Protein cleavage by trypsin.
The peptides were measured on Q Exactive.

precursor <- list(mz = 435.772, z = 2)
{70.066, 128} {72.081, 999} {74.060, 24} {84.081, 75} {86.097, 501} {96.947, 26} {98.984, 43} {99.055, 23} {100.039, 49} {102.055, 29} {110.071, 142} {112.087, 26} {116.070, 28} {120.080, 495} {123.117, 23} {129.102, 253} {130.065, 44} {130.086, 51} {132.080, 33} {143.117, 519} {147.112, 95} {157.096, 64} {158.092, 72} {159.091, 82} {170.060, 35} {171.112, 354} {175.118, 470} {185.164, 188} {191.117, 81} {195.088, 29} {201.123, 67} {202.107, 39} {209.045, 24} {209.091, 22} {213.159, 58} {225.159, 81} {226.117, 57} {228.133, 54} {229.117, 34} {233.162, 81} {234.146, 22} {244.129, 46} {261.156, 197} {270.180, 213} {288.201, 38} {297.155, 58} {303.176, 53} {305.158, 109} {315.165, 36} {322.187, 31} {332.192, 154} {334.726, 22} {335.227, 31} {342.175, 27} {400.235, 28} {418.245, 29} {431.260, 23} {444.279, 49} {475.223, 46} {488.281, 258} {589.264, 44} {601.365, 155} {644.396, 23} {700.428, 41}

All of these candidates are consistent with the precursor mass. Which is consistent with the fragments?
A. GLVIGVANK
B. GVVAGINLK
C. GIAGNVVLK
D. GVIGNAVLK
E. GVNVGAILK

GLVIGVANK, choice A. b and y ions matched to peaks: 9 for A, 2 for B, 3 for C, 4 for D and 2 for E.

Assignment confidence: almost certain
Annotation: 72.081 -> V immonium, 143.117 -> a2, 86.097 -> L/I immonium, 171.112 -> b2, 488.281 -> y5, 129.102 -> y1-H2O, 270.180 -> b3, 261.156 -> y2, 185.164 -> LV-CO internal, 601.365 -> y6, 332.192 -> y3, 147.112 -> y1, 84.081 -> K-NH3 immonium, 157.096 -> GV internal, 213.159 -> LV internal, 228.133 -> GVA internal, 130.086 -> y1-NH3, 244.129 -> y2-NH3, 700.428 -> y7, 315.165 -> y3-NH3, 342.175 -> GVAN internal, 431.260 -> y4